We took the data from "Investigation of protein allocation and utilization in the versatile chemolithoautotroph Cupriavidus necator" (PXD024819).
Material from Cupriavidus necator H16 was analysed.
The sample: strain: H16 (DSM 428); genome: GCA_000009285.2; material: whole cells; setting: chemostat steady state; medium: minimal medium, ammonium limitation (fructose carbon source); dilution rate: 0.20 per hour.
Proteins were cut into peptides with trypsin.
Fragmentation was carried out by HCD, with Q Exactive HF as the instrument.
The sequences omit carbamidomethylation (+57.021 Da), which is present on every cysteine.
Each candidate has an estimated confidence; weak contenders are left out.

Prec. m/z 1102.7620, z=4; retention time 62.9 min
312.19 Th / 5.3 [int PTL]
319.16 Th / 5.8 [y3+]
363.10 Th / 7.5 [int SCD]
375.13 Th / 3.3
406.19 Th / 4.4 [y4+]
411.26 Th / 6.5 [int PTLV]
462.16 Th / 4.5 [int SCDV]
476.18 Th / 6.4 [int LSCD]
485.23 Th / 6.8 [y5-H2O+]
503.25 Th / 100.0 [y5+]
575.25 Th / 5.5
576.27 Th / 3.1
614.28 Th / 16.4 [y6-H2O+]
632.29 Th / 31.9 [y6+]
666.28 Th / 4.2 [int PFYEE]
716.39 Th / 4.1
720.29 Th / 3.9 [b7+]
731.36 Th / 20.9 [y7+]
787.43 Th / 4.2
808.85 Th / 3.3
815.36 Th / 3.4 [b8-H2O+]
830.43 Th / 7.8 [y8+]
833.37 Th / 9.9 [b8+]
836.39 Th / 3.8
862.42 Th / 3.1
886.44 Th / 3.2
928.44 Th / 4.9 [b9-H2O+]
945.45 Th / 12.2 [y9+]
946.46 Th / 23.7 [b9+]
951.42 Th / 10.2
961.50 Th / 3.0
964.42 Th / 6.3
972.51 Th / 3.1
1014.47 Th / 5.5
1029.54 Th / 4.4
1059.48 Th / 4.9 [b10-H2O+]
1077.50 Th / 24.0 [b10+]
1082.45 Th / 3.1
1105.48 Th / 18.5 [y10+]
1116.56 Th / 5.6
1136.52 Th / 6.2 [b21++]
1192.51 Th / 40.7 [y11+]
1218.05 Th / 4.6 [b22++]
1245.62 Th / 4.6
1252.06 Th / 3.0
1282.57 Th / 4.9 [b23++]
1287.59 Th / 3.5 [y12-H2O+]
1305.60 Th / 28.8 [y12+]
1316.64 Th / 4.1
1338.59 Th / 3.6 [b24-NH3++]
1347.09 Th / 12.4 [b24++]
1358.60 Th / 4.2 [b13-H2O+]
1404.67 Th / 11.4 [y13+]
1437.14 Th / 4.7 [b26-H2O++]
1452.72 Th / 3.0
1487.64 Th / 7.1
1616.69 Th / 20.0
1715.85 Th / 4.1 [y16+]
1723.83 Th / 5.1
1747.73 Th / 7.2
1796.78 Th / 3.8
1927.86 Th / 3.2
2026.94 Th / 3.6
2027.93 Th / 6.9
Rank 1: GIEASDM[Oxidation]LLMPDSNTAHIDPFYEEPTLVLSCDVVEPSDGK (99%)
Modified residues: oxidation on M7; Elemental formula: C190H295N45O69S3; Theoretical neutral mass: 4407.0120 Da; Error: +1.6 ppm; Matched intensity: 76%; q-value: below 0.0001; From protein: Glutamine synthetase (glnA1, Q0K990)